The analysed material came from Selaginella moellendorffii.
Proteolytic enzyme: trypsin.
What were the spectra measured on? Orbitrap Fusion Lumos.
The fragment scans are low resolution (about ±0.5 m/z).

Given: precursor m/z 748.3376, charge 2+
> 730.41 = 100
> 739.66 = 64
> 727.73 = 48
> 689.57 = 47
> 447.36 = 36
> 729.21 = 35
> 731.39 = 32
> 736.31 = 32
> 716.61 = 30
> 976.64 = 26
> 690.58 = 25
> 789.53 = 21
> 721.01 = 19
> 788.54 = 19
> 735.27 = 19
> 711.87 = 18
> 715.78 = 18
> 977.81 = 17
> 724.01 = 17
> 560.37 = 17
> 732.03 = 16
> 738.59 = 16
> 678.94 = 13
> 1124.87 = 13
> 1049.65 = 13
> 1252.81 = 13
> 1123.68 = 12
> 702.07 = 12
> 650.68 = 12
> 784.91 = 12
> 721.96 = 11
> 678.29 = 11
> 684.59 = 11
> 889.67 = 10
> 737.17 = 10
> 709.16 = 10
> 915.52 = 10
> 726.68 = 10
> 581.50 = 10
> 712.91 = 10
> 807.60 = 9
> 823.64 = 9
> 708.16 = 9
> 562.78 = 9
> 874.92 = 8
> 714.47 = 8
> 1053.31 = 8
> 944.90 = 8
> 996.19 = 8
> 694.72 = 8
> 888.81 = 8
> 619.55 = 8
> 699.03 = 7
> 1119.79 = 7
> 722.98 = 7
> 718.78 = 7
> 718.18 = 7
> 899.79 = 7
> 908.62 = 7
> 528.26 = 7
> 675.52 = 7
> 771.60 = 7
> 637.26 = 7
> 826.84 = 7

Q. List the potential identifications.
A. NEEM(ox)STVELSGGAR
P(correct): 99%

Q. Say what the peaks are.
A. {"y5": 447.36, "y6": 560.37, "y7": 689.57, "y7+i": 690.58, "precursor-18(2+)": 739.66, "y8-17": 771.60, "y8": 788.54, "y9": 889.67, "y10": 976.64, "y10+i": 977.81, "b9": 1049.65, "y11": 1123.68, "y12": 1252.81}

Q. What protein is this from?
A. Dynamin GTPase (SELMODRAFT_437242, D8QPL2), residues 369 to 382; the same sequence is also encoded elsewhere (other genes: 1).